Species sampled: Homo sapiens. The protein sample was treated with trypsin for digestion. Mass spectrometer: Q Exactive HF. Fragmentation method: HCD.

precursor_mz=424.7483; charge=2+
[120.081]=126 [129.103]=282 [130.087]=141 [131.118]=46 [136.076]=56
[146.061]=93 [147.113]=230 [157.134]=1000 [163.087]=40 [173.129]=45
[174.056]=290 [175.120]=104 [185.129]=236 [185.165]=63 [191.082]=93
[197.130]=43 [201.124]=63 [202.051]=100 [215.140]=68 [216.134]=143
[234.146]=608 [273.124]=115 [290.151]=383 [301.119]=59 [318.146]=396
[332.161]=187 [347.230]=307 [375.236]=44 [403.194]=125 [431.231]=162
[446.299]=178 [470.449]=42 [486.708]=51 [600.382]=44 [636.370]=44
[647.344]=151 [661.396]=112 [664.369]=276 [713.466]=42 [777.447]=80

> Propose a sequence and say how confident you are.
1. ALW[Dioxidation]VISK (confidence 90%)

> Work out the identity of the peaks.
157.134 a2, 234.146 y2, 318.146 internal W[Dioxidation]V, 290.151 internal W[Dioxidation]V-CO, 347.230 y3, 129.103 y1-H2O, 664.369 y5, 185.129 b2, 147.113 y1, 332.161 internal LW[Dioxidation], 446.299 y4, 431.231 internal LW[Dioxidation]V, 647.344 y5-NH3, 216.134 y2-H2O, 130.087 y1-NH3, 403.194 b3, 777.447 y6, 215.140 y4-NH3++, 201.124 internal IS, 173.129 internal IS-CO

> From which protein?
Telomere-associated protein RIF1 (RIF1, Q5UIP0), residues 119 to 125.

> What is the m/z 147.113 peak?
Assignment for m/z 147.113: y1, i.e. the last residue (K), charge 1+.

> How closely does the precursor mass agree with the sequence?
The m/z should be 424.7475 in theory, so the error is +2.0 ppm.

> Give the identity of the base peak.
m/z 157.134 is due to a2, that is, the first 2 residues (AL), charge 1+, minus CO.